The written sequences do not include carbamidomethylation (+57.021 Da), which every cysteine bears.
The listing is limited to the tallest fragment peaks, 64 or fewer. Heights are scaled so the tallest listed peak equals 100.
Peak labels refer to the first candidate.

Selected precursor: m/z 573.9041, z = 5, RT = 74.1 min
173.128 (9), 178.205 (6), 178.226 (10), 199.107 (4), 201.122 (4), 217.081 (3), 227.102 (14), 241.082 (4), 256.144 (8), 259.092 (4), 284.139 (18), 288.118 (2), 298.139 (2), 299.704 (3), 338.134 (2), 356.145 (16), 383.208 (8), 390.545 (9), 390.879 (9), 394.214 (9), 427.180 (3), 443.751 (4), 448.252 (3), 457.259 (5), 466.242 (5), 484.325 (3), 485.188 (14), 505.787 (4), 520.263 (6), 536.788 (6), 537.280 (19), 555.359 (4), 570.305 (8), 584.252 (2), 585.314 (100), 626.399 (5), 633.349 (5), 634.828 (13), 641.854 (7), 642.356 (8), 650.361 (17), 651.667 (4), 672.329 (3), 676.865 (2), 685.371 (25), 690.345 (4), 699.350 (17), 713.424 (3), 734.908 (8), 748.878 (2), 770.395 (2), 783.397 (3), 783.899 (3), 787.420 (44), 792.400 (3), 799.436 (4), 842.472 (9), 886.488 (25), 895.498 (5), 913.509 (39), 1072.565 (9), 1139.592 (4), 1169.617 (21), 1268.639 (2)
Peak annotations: 466.242: y3 +YQR; 537.280: y4 +A; 650.361: y5 +L; 787.420: y6 +H; 394.214: y6^2; 886.488: y7 +V; 443.751: y7^2; 1072.565: y8 +W; 536.788: y8^2; 1169.617: y9 +P; 585.314: y9^2; 390.545: y9^3; 641.854: y10^2 +L; 685.371: y11^2 +S; 734.908: y12^2 +V; 799.436: y13^2 +E; 651.667: y16^3 +PEE; 484.325: b3 +KLK[+114.0429]; 555.359: b4 +A; 626.399: b5 +A; 713.424: b6 +S; 842.472: b7 +E; 913.509: b8 +A; 457.259: b8^2; 505.787: b9^2 +P; 1139.592: b10 +E; 570.305: b10^2; 1268.639: b11 +E; 634.828: b11^2; 699.350: b12^2 +E; 748.878: b13^2 +V; 792.400: b14^2 +S; 770.395: y6-NH3; 633.349: y10-NH3^2; 676.865: y11-NH3^2; 895.498: b8-H2O; 448.252: b8-H2O^2; 690.345: b12-H2O^2; 783.397: b14-H2O^2; 173.128: internal-SL-CO; 199.107: internal-PE-CO; 201.122: internal-SL; 217.081: internal-SE; 227.102: internal-PE; 241.082: internal-EE-H2O; 256.144: internal-PW-CO; 259.092: internal-EE; 284.139: internal-PW; 288.118: internal-ASE; 298.139: internal-EAP; 338.134: internal-PEE-H2O; 356.145: internal-PEE; 383.208: internal-PWV; 427.180: internal-EAPE; 485.188: internal-PEEE; 520.263: internal-PWVH; 584.252: internal-PEEEV; 390.879: y9^3 M+1; 642.356: y10^2 M+1; 783.899: b14-H2O^2 M+1
Suggested sequence: KLK[+114.0429]AASEAPEEEVSLPWVHLAYQR
Confidence: 0.75
Could also be: K[+114.0429]LKAASEAPEEEVSLPWVHLAYQR (prob. 0.20)
Organism: Homo sapiens

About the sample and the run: Sample organism: Homo sapiens. Recorded for this sample: strain: HEK293T; material: cells; genotype: mysterin RING finger and RZ finger mutant (H4014N/H4509A) overexpression; extract: K-ε-GG ubiquitin remnant peptide enrichment. The peptides come from proteins digested with trypsin. Fragmentation was carried out by HCD, with Orbitrap Fusion Lumos as the instrument.